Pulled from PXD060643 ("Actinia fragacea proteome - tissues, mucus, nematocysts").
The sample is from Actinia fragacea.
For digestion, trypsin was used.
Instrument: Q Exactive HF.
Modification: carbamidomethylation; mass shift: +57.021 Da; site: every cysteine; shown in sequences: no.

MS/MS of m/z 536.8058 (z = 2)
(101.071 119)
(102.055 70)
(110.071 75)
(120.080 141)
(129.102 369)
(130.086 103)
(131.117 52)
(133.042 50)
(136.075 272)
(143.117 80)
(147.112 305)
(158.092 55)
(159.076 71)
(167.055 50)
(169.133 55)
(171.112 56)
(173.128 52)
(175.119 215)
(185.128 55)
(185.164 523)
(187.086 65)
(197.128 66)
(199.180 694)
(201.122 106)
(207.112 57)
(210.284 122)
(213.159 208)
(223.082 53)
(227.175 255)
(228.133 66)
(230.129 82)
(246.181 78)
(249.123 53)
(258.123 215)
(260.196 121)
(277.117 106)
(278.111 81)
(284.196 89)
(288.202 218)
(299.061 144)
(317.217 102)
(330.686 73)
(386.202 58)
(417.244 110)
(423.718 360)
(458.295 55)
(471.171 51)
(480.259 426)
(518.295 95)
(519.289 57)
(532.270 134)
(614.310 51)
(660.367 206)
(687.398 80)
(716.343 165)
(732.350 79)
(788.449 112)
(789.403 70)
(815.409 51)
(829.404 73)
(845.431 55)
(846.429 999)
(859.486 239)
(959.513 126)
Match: LLGEKDEIR [near certain]
PTMs: none | Monoisotopic mass: 1071.5924 Da | Matched intensity: 48% | Backbone bonds with an ion: 8 of 8 | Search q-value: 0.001 | Protein match: Vitellogenin-1-like isoform X1 (LOC116292966, A0A6P8HU09) | Residues: 844-852 | Specificity: one end was not made by the enzyme | Order taken from the database: none
Peak assignments: 175.119 -> y1+ | 288.202 -> y2+ | 417.244 -> y3+ | 532.270 -> y4+ | 660.367 -> y5+ | 330.686 -> y5++ | 789.403 -> y6+ | 846.429 -> y7+ | 423.718 -> y7++ | 959.513 -> y8+ | 480.259 -> y8++ | 227.175 -> b2+ | 284.196 -> b3+ | 158.092 -> y1-NH3+ | 258.123 -> y4-NH3++ | 386.202 -> y6-H2O++ | 829.404 -> y7-NH3+ | 199.180 -> a2+ | 143.117 -> internal LG-CO | 171.112 -> internal LG | 102.055 -> imm(E)